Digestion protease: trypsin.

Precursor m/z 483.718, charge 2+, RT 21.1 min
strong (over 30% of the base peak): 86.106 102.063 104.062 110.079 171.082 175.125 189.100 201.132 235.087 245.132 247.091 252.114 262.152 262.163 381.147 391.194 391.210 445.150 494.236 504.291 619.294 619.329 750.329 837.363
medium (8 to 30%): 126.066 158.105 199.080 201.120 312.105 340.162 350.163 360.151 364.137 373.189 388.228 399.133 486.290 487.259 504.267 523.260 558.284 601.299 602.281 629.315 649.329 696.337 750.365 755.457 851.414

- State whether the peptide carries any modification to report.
  No.

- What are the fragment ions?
  262.152  y2
391.194  y3
619.294  y5
837.363  y7
373.189  y3-18
487.259  y4-17
601.299  y5-18
602.281  y5-17

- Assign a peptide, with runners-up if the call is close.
  ESMDLESR (0.95)

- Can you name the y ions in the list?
  y2, y3, y5 and y7.

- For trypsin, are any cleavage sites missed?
  None.

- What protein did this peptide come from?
  Alanine dehydrogenase 1 (F7209_05935, A0ABD6HVY5, Helicobacter pylori), residues 8 to 15; it is shared, with other genes numbering 35.